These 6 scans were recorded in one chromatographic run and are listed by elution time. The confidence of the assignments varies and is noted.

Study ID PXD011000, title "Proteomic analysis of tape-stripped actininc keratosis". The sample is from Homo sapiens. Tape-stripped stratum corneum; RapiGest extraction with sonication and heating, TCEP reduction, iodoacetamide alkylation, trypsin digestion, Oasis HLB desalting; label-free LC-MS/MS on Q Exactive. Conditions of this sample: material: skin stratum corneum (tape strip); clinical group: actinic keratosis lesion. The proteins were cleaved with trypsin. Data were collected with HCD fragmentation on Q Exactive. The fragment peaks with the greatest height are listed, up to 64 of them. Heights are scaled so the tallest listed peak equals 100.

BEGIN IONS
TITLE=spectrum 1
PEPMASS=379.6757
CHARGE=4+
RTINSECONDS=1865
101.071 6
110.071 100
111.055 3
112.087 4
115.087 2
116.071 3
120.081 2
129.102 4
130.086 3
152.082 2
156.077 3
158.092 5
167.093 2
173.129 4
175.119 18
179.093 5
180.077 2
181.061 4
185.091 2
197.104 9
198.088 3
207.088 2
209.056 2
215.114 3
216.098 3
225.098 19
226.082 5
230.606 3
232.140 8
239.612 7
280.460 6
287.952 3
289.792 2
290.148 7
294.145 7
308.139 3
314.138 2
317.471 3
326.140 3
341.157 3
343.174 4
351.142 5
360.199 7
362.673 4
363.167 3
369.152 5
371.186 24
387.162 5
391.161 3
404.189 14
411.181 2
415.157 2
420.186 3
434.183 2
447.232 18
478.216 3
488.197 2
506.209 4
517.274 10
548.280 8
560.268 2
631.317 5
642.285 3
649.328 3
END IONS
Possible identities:
* HSGSHHSHTTSQGR: 99%
Taxon: Homo sapiens | Observed mass: 1514.674 Da | Specificity: one end was not made by the enzyme | Order not shown by the fragments: H1-S2, G3-S4, H6-H8
Peak annotations: 175.12 -> y1, 232.14 -> y2, 360.20 -> y3, 447.23 -> y4, 548.28 -> y5, 649.33 -> y6, 225.10 -> b2, 369.15 -> b4, 506.21 -> b5, 434.18 -> b8^2+, 289.79 -> b8^3+, 158.09 -> y1-NH3, 215.11 -> y2-NH3, 343.17 -> y3-NH3, 631.32 -> y6-H2O, 207.09 -> b2-H2O, 351.14 -> b4-H2O, 488.20 -> b5-H2O, 197.10 -> a2, 341.16 -> a4, 478.22 -> a5, 198.09 -> SQ-H2O internal, 216.10 -> SQ internal, 101.07 -> Imm-Q, 110.07 -> Imm-H, 112.09 -> Imm-R-NH3

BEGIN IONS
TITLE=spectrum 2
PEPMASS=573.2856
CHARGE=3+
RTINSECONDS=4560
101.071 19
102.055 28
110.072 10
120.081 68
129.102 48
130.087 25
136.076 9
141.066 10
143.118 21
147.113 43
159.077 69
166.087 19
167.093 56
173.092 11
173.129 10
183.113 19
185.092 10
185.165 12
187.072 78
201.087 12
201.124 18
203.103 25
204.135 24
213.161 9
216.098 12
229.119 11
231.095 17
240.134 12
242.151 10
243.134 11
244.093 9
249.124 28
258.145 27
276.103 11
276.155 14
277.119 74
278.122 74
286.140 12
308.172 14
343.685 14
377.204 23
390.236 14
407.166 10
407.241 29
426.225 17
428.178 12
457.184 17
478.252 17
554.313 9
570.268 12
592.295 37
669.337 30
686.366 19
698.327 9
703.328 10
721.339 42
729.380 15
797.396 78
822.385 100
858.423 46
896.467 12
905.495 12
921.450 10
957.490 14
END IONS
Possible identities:
* VLH(+57.02)FDQVTENTTEK: 55%
* (+57.02)-VLHFDQVTENTTEK: 30%
The peaks do not settle the modification site.
Taxon: Homo sapiens | Observed mass: 1716.835 Da
Peak annotations for the leading candidate: 147.11 -> y1, 276.16 -> y2, 377.20 -> y3, 478.25 -> y4, 592.30 -> y5, 721.34 -> y6, 822.39 -> y7, 921.45 -> y8, 213.16 -> b2, 407.24 -> b3, 554.31 -> b4, 669.34 -> b5, 797.40 -> b6, 896.47 -> b7, 129.10 -> y1-H2O, 130.09 -> y1-NH3, 258.15 -> y2-H2O, 703.33 -> y6-H2O, 185.17 -> a2, 457.18 -> H(+57.02)FD internal, 570.27 -> LH(+57.02)FD internal, 101.07 -> Imm-Q, 102.06 -> Imm-E, 110.07 -> Imm-H, 120.08 -> Imm-F

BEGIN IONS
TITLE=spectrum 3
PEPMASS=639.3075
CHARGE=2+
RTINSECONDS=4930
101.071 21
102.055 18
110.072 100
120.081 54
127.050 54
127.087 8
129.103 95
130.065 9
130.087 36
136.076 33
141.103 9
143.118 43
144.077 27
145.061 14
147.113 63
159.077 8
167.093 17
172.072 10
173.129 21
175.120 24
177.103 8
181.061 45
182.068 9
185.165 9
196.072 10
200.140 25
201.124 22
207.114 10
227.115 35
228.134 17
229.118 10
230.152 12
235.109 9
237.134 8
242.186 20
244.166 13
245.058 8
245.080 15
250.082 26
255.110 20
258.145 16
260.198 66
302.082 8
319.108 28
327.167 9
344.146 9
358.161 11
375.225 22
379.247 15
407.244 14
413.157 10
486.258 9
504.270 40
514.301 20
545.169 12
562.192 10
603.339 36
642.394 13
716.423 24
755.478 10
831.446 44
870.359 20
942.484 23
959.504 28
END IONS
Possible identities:
* (+57.02)-NM(+15.99)QDLVEDLK: 85%
Observed mass: 1276.600 Da | Order not shown by the fragments: none
Peak annotations: 147.11 -> y1, 260.20 -> y2, 375.23 -> y3, 504.27 -> y4, 603.34 -> y5, 716.42 -> y6, 831.45 -> y7, 959.50 -> y8, 172.07 -> b1, 319.11 -> b2, 562.19 -> b4, 129.10 -> y1-H2O, 130.09 -> y1-NH3, 242.19 -> y2-H2O, 486.26 -> y4-H2O, 942.48 -> y8-NH3, 255.11 -> b2-CH4SO, 302.08 -> b2-NH3, 545.17 -> b4-NH3, 144.08 -> a1, 344.15 -> VED internal, 358.16 -> EDL internal, 101.07 -> Imm-Q, 102.06 -> Imm-E

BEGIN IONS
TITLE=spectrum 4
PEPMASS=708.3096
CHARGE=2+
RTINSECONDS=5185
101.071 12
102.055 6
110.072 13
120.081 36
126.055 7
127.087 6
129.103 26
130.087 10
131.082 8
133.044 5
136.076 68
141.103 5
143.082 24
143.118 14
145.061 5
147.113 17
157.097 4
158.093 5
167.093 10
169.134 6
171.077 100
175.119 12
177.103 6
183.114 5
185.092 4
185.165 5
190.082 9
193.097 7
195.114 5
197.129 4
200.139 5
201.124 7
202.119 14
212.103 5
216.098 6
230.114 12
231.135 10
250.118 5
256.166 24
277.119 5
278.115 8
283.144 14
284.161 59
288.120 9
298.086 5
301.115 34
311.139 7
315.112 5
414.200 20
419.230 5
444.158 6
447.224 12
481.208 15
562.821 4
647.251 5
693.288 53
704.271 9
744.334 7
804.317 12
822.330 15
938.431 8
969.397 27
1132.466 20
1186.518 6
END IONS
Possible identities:
* (+26.02)-SGIYFEPDC(+57.02)SSK: 85%
Taxon: Homo sapiens | Observed mass: 1414.605 Da | Order not shown by the fragments: S1-G2, P7-D8, C9-S11
Peak annotations: 147.11 -> y1, 481.21 -> y4, 693.29 -> y6, 822.33 -> y7, 969.40 -> y8, 1132.47 -> y9, 171.08 -> b2, 284.16 -> b3, 447.22 -> b4, 129.10 -> y1-H2O, 130.09 -> y1-NH3, 804.32 -> y7-H2O, 143.08 -> a2, 256.17 -> a3, 419.23 -> a4, 277.12 -> FE internal, 283.14 -> YF-CO internal, 311.14 -> YF internal, 102.06 -> Imm-E, 120.08 -> Imm-F, 133.04 -> Imm-C(cam), 136.08 -> Imm-Y

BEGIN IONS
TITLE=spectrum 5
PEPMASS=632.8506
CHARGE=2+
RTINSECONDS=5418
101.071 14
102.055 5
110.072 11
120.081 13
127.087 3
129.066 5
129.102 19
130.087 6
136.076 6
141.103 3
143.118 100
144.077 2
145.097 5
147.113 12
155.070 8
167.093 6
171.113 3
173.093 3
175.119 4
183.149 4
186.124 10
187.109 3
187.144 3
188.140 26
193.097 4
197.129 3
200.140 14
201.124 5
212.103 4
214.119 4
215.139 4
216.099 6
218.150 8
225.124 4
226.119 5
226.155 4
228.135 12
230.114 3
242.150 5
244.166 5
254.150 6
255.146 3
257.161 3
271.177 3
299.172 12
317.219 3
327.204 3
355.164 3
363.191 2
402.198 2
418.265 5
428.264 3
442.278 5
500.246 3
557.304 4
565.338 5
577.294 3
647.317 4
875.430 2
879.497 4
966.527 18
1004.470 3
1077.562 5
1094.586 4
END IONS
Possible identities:
* (+57.02)-LQSSNIFTVAK: 90%
Taxon: Homo sapiens | Observed mass: 1263.687 Da | Order not shown by the fragments: S4-I6
Peak annotations: 147.11 -> y1, 218.15 -> y2, 317.22 -> y3, 418.27 -> y4, 565.34 -> y5, 879.50 -> y8, 966.53 -> y9, 1094.59 -> y10, 171.11 -> b1, 299.17 -> b2, 129.10 -> y1-H2O, 130.09 -> y1-NH3, 200.14 -> y2-H2O, 201.12 -> y2-NH3, 1077.56 -> y10-NH3, 143.12 -> a1, 271.18 -> a2, 216.10 -> QS internal, 228.14 -> NI internal, 402.20 -> SSNI internal, 101.07 -> Imm-Q, 120.08 -> Imm-F

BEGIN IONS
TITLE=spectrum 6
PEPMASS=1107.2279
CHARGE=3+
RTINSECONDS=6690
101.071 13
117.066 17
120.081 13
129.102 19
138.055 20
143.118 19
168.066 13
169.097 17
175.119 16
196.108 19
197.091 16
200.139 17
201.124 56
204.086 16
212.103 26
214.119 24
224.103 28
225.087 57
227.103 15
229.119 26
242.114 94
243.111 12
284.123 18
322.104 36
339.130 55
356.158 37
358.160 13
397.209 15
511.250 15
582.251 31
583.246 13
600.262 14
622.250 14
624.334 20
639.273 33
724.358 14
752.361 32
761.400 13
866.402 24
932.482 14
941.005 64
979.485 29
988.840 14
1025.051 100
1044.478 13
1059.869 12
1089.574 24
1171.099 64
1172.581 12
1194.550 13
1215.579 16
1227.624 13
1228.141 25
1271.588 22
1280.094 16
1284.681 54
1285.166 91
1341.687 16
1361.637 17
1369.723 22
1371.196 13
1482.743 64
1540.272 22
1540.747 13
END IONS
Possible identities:
* (+57.02)-SPNPEGINIYEPAPPTGPTQRPLETLGNFR: 40%
Observed mass: 3318.662 Da
Peak annotations: 175.12 -> y1, 941.01 -> y17^2+, 1025.05 -> y19^2+, 1089.57 -> y20^2+, 1171.10 -> y21^2+, 1284.68 -> y23^2+, 1369.72 -> y25^2+, 1482.74 -> y27^2+, 988.84 -> y27^3+, 242.11 -> b2, 356.16 -> b3, 582.25 -> b5, 639.27 -> b6, 752.36 -> b7, 866.40 -> b8, 979.49 -> b9, 1271.59 -> b11, 932.48 -> y8-NH3, 224.10 -> b2-H2O, 339.13 -> b3-NH3, 622.25 -> b6-NH3, 117.07 -> a1, 214.12 -> a2, 724.36 -> a7, 169.10 -> PA internal, 212.10 -> PN internal, 227.10 -> PE internal, 284.12 -> PEG internal, 397.21 -> PEGI internal, 511.25 -> PEGIN internal, 624.33 -> PEGINI internal, 101.07 -> Imm-Q, 120.08 -> Imm-F